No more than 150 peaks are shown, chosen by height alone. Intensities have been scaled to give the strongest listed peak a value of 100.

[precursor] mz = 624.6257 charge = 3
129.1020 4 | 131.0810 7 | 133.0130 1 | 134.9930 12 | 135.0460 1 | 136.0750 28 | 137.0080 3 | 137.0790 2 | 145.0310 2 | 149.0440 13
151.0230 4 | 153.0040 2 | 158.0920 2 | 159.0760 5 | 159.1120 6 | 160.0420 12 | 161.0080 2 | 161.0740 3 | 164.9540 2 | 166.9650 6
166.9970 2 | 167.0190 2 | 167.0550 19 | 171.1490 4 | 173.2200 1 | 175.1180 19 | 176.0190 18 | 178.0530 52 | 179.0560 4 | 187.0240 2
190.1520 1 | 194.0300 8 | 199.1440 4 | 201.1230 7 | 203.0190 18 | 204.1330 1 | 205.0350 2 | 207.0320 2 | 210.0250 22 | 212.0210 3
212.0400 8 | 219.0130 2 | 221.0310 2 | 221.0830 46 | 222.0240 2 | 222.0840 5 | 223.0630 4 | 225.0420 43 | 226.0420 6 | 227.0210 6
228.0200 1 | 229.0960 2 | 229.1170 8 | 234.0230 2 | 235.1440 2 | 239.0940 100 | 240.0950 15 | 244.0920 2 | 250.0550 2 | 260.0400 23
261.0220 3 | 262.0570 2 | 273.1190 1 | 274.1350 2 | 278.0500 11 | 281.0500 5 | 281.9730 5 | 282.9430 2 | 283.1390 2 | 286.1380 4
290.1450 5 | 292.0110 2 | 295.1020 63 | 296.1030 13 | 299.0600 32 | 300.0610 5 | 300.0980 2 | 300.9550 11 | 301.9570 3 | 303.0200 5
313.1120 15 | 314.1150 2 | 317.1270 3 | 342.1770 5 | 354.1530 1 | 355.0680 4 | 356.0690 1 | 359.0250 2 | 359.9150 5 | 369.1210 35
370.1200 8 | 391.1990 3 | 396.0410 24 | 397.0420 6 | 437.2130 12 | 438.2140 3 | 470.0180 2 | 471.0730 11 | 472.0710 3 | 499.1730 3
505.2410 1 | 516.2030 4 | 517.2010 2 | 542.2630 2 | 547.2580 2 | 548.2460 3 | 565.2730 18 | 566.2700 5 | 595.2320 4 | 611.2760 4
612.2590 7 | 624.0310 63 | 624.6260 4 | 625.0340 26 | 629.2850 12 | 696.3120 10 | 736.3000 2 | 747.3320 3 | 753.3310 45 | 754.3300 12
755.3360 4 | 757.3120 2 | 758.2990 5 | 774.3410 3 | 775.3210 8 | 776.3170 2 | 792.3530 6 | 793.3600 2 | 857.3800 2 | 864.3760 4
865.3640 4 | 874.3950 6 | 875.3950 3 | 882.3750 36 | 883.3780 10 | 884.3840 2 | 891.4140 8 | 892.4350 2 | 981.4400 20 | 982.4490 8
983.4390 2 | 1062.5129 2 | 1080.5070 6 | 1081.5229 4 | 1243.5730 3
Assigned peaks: 175.1180 = y1, 290.1450 = y2, 437.2130 = y3, 565.2730 = y4, 283.1390 = y4²⁺, 696.3120 = y5, 753.3310 = y6, 882.3750 = y7, 981.4400 = y8, 1080.5070 = y9, 1243.5730 = y10, 159.0760 = b2, 516.2030 = b5, 629.2850 = b6, 792.3530 = b7, 891.4140 = b8, 158.0920 = y1-NH3, 273.1190 = y2-NH3, 547.2580 = y4-H2O, 548.2460 = y4-NH3, 274.1350 = y4-H2O²⁺, 736.3000 = y6-NH3, 499.1730 = b5-NH3, 611.2760 = b6-H2O, 612.2590 = b6-NH3, 774.3410 = b7-H2O, 775.3210 = b7-NH3, 874.3950 = b8-NH3, 131.0810 = a2, 624.6260 = p³⁺, 286.1380 = internal-VEG, 317.1270 = internal-GMQ, 342.1770 = internal-NNL, 391.1990 = internal-NLY, 505.2410 = internal-NNLY, 136.0750 = imm. Y, 137.0790 = imm. Y+i, 438.2140 = y3+i, 754.3300 = y6+i, 755.3360 = y6+2i, 793.3600 = b7+i, 875.3950 = b8-NH3+i, 883.3780 = y7+i, 884.3840 = y7+2i, 982.4490 = y8+i
Leading candidate: SAENNLYVVEGMQFDR - 0.99
Elemental formula: C80H122N22O28S | Precursor mass error: +1.8 ppm | Explained intensity: 27% | Backbone bonds with an ion: 12 of 15 | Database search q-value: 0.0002

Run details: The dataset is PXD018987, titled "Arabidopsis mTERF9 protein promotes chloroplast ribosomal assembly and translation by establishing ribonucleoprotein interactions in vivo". The origin of the sample is Arabidopsis thaliana. Enzyme used for proteolysis: trypsin. The spectra were recorded on Q Exactive.